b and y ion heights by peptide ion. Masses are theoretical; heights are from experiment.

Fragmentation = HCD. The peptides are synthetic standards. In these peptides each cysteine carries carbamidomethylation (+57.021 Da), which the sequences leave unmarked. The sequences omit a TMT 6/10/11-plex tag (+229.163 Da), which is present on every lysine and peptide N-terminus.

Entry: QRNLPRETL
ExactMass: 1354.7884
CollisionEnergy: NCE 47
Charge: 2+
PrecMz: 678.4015
ms2:
- mass: 132.102
  h: 45
  assignment: "y1"
- mass: 233.150
  h: 35
  assignment: "y2"
- mass: 358.229
  h: 97
  assignment: "b1"
- mass: 362.192
  h: 10
  assignment: "y3"
- mass: 371.232
  h: 23
  assignment: "b4++"
- mass: 419.758
  h: 23
  assignment: "b5++"
- mass: 497.809
  h: 35
  assignment: "b6++"
- mass: 514.330
  h: 58
  assignment: "b2"
- mass: 518.293
  h: 19
  assignment: "y4"
- mass: 562.330
  h: 13
  assignment: "b7++"
- mass: 612.854
  h: 23
  assignment: "b8++"
- mass: 615.346
  h: 100
  assignment: "y5"
- mass: 628.373
  h: 35
  assignment: "b3"
- mass: 728.430
  h: 23
  assignment: "y6"
- mass: 741.457
  h: 29
  assignment: "b4"
- mass: 838.510
  h: 29
  assignment: "b5"
- mass: 842.473
  h: 35
  assignment: "y7"

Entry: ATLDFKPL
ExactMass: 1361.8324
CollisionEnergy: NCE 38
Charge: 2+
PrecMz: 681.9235
ms2:
- mass: 229.155
  h: 11
  assignment: "y2"
- mass: 301.207
  h: 34
  assignment: "b1"
- mass: 402.255
  h: 25
  assignment: "b2"
- mass: 515.339
  h: 13
  assignment: "b3"
- mass: 567.850
  h: 100
  assignment: "b6++"
- mass: 586.413
  h: 13
  assignment: "y3"
- mass: 616.376
  h: 6
  assignment: "b7++"
- mass: 630.366
  h: 90
  assignment: "b4"
- mass: 733.481
  h: 44
  assignment: "y4"
- mass: 777.434
  h: 20
  assignment: "b5"
- mass: 848.508
  h: 11
  assignment: "y5"
- mass: 961.592
  h: 9
  assignment: "y6"
- mass: 1062.640
  h: 12
  assignment: "y7"
- mass: 1134.692
  h: 4
  assignment: "b6"

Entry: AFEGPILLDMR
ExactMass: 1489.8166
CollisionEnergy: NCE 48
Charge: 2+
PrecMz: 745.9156
ms2:
- mass: 175.119
  h: 36
  assignment: "y1"
- mass: 301.207
  h: 32
  assignment: "b1"
- mass: 306.159
  h: 100
  assignment: "y2"
- mass: 421.186
  h: 2
  assignment: "y3"
- mass: 448.276
  h: 14
  assignment: "b2"
- mass: 577.318
  h: 11
  assignment: "b3"
- mass: 634.340
  h: 24
  assignment: "b4"
- mass: 731.393
  h: 3
  assignment: "b5"
- mass: 844.477
  h: 5
  assignment: "b6"
- mass: 914.513
  h: 3
  assignment: "y8"

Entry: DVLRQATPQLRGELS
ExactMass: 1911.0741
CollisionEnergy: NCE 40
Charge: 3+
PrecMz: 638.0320
ms2:
- mass: 106.050
  h: 13
  assignment: "y1"
- mass: 219.134
  h: 17
  assignment: "y2"
- mass: 345.197
  h: 70
  assignment: "b1"
- mass: 357.229
  h: 65
  assignment: "b4++"
- mass: 421.258
  h: 13
  assignment: "b5++"
- mass: 444.266
  h: 96
  assignment: "b2"
- mass: 450.251
  h: 13
  assignment: "y8++"
- mass: 456.777
  h: 13
  assignment: "b6++"
- mass: 507.301
  h: 57
  assignment: "b7++"
- mass: 536.293
  h: 4
  assignment: "y10++"
- mass: 557.350
  h: 70
  assignment: "b3"
- mass: 561.299
  h: 9
  assignment: "y5"
- mass: 619.856
  h: 74
  assignment: "b9++"
- mass: 674.383
  h: 17
  assignment: "y6"
- mass: 676.398
  h: 30
  assignment: "b10++"
- mass: 713.451
  h: 9
  assignment: "b4"
- mass: 784.449
  h: 43
  assignment: "y14++"
- mass: 802.442
  h: 17
  assignment: "y7"
- mass: 899.495
  h: 100
  assignment: "y8"
- mass: 1000.542
  h: 13
  assignment: "y9"
- mass: 1071.579
  h: 17
  assignment: "y10"
- mass: 1199.638
  h: 13
  assignment: "y11"

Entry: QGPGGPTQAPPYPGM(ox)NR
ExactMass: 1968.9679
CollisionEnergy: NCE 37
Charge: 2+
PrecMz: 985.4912
ms2:
- mass: 175.119
  h: 22
  assignment: "y1"
- mass: 289.162
  h: 15
  assignment: "y2"
- mass: 358.229
  h: 99
  assignment: "b1"
- mass: 415.250
  h: 62
  assignment: "b2"
- mass: 474.224
  h: 1
  assignment: "y8++"
- mass: 493.219
  h: 1
  assignment: "y4"
- mass: 569.324
  h: 26
  assignment: "b4"
- mass: 590.271
  h: 19
  assignment: "y5"
- mass: 626.346
  h: 45
  assignment: "b5"
- mass: 723.399
  h: 3
  assignment: "b6"
- mass: 753.335
  h: 1
  assignment: "y6"
- mass: 824.446
  h: 22
  assignment: "b7"
- mass: 850.388
  h: 5
  assignment: "y7"
- mass: 947.440
  h: 29
  assignment: "y8"
- mass: 952.505
  h: 77
  assignment: "b8"
- mass: 1018.477
  h: 7
  assignment: "y9"
- mass: 1023.542
  h: 100
  assignment: "b9"
- mass: 1120.595
  h: 5
  assignment: "b10"
- mass: 1344.636
  h: 1
  assignment: "y12"
- mass: 1380.711
  h: 14
  assignment: "b12"
- mass: 1555.732
  h: 1
  assignment: "y15"
- mass: 1612.754
  h: 3
  assignment: "y16"

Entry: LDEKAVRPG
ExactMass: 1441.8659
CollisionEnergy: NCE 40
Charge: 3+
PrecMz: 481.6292
ms2:
- mass: 173.092
  h: 100
  assignment: "y2"
- mass: 329.193
  h: 14
  assignment: "y3"
- mass: 343.254
  h: 21
  assignment: "b1"
- mass: 428.262
  h: 10
  assignment: "y4"
- mass: 428.782
  h: 16
  assignment: "y6++"
- mass: 458.281
  h: 69
  assignment: "b2"
- mass: 472.794
  h: 69
  assignment: "b4++"
- mass: 493.303
  h: 63
  assignment: "y7++"
- mass: 499.299
  h: 15
  assignment: "y5"
- mass: 508.313
  h: 88
  assignment: "b5++"
- mass: 550.817
  h: 27
  assignment: "y8++"
- mass: 557.847
  h: 53
  assignment: "b6++"
- mass: 587.324
  h: 18
  assignment: "b3"

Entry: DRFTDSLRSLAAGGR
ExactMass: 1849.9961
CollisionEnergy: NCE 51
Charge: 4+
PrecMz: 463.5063
ms2:
- mass: 175.119
  h: 52
  assignment: "y1"
- mass: 232.140
  h: 7
  assignment: "y2"
- mass: 251.153
  h: 24
  assignment: "b2++"
- mass: 263.156
  h: 1
  assignment: "y8+++"
- mass: 289.162
  h: 31
  assignment: "y3"
- mass: 324.687
  h: 3
  assignment: "b3++"
- mass: 345.197
  h: 41
  assignment: "b1"
- mass: 360.199
  h: 50
  assignment: "y4"
- mass: 375.211
  h: 5
  assignment: "b4++"
- mass: 407.558
  h: 6
  assignment: "b8+++"
- mass: 431.236
  h: 57
  assignment: "y5"
- mass: 432.724
  h: 100
  assignment: "b5++"
- mass: 450.772
  h: 4
  assignment: "y9++"
- mass: 474.263
  h: 4
  assignment: "b10+++"
- mass: 476.240
  h: 29
  assignment: "b6++"
- mass: 494.288
  h: 13
  assignment: "y10++"
- mass: 501.298
  h: 3
  assignment: "b2"
- mass: 532.782
  h: 7
  assignment: "b7++"
- mass: 544.320
  h: 16
  assignment: "y6"
- mass: 551.802
  h: 4
  assignment: "y11++"
- mass: 602.326
  h: 19
  assignment: "y12++"
- mass: 631.352
  h: 41
  assignment: "y7"
- mass: 864.441
  h: 9
  assignment: "b5"
- mass: 951.473
  h: 3
  assignment: "b6"

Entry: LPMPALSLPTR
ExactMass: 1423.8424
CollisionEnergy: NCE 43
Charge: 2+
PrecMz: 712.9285
ms2:
- mass: 175.119
  h: 32
  assignment: "y1"
- mass: 343.254
  h: 86
  assignment: "b1"
- mass: 373.219
  h: 27
  assignment: "y3"
- mass: 379.232
  h: 2
  assignment: "y7++"
- mass: 440.307
  h: 12
  assignment: "b2"
- mass: 486.303
  h: 9
  assignment: "y4"
- mass: 571.348
  h: 29
  assignment: "b3"
- mass: 573.336
  h: 10
  assignment: "y5"
- mass: 668.400
  h: 2
  assignment: "b4"
- mass: 686.420
  h: 9
  assignment: "y6"
- mass: 739.437
  h: 18
  assignment: "b5"
- mass: 757.457
  h: 6
  assignment: "y7"
- mass: 852.521
  h: 6
  assignment: "b6"
- mass: 854.509
  h: 32
  assignment: "y8"
- mass: 939.553
  h: 12
  assignment: "b7"
- mass: 985.550
  h: 6
  assignment: "y9"
- mass: 1082.603
  h: 100
  assignment: "y10"

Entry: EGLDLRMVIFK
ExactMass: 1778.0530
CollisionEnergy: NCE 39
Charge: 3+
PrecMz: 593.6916
ms2:
- mass: 359.213
  h: 4
  assignment: "b1"
- mass: 376.276
  h: 9
  assignment: "y1"
- mass: 416.234
  h: 3
  assignment: "b2"
- mass: 457.269
  h: 5
  assignment: "b6++"
- mass: 511.823
  h: 1
  assignment: "y6++"
- mass: 522.789
  h: 1
  assignment: "b7++"
- mass: 523.344
  h: 11
  assignment: "y2"
- mass: 529.318
  h: 4
  assignment: "b3"
- mass: 568.365
  h: 100
  assignment: "y7++"
- mass: 628.865
  h: 1
  assignment: "b9++"
- mass: 636.428
  h: 9
  assignment: "y3"
- mass: 644.345
  h: 54
  assignment: "b4"
- mass: 702.400
  h: 1
  assignment: "b10++"
- mass: 710.931
  h: 3
  assignment: "y10++"
- mass: 735.497
  h: 4
  assignment: "y4"
- mass: 757.429
  h: 2
  assignment: "b5"
- mass: 866.537
  h: 5
  assignment: "y5"